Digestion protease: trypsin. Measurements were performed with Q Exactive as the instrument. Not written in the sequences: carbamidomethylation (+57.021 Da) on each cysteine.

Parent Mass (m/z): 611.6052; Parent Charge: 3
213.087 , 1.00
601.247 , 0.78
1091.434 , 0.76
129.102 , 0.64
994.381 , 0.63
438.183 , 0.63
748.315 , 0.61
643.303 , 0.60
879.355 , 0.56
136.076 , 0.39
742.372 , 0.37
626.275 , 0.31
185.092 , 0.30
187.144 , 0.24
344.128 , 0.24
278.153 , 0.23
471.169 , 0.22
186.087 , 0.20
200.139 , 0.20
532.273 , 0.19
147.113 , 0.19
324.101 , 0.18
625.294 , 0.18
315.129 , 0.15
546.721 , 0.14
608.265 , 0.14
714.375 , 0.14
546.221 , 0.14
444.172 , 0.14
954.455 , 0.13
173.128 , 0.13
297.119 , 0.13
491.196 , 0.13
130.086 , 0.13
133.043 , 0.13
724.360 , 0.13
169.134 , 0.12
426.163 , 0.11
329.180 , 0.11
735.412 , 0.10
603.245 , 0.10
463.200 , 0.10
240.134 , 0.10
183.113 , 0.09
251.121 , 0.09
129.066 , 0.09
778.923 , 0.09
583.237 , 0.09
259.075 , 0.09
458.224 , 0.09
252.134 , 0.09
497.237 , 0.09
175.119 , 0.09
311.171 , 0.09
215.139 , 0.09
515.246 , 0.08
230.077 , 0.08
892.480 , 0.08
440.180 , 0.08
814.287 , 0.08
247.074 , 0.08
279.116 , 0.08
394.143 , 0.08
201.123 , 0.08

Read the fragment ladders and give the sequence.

The precursor appears at m/z 611.6052 with charge 3+; its neutral mass is 1831.794 Da.

y ladder, starting at 19.018 for water plus a proton, read from the C-terminus:
y1 147.113: +128.095 = K
y2 278.153: +131.040 = M
y3 438.183: +160.030 = C(+57.02)
y4 601.247: +163.064 = Y
y5 748.315: +147.068 = F
y6 879.355: +131.040 = M
y7 994.381: +115.026 = D
y8 1091.434: +97.053 = P
Gap from the last y ion to MH+: 741.37 = a gap, left open

b ions read from the N-terminal end; the starting point is a proton (1.007):
b2 200.139: +199.132 = tentatively A + K, order unknown
b3 329.180: +129.041 = E
b4 458.224: +129.044 = E
b5 515.246: +57.022 = G
b6 643.303: +128.057 = Q
b7 742.372: +99.069 = V
b9 954.455: +212.083 = tentatively D + P, order unknown

These singly charged ions give only part of the sequence: (199.132 Da)EEGQVPDMFYCMK.

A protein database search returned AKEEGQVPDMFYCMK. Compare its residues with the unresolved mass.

199.132 = AK (calculated 199.132)
Whole peptide: calculated 1831.794 Da, measured 1831.794.

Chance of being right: 0.99
Ion assignments: {"y1": 147.113, "y2": 278.153, "y3": 438.183, "y4": 601.247, "y5": 748.315, "y6": 879.355, "y6++": 440.180, "y7": 994.381, "y8": 1091.434, "y8++": 546.221, "b2": 200.139, "b3": 329.180, "b4": 458.224, "b5": 515.246, "b6": 643.303, "b7": 742.372, "b9": 954.455, "y1-H2O": 129.102, "y1-NH3": 130.086, "y4-H2O": 583.237, "b2-NH3": 183.113, "b3-H2O": 311.171, "b5-H2O": 497.237, "b6-H2O": 625.294, "b6-NH3": 626.275, "b7-H2O": 724.360, "b11-NH3++": 608.265, "a7": 714.375, "internal PD-CO": 185.092, "internal GQ": 186.087, "internal PD": 213.087, "internal DM": 247.074, "internal MF-CO": 251.121, "internal MF": 279.116, "internal EGQ-H2O": 297.119, "internal EGQ": 315.129, "internal YC": 324.101, "internal PDM": 344.128, "internal DMF": 394.143, "internal EEGQ": 444.172, "internal FYC": 471.169, "internal PDMF": 491.196, "internal PDMFYC": 814.287, "imm C(cam)": 133.043, "imm Y": 136.076, "y8++ 13C": 546.721}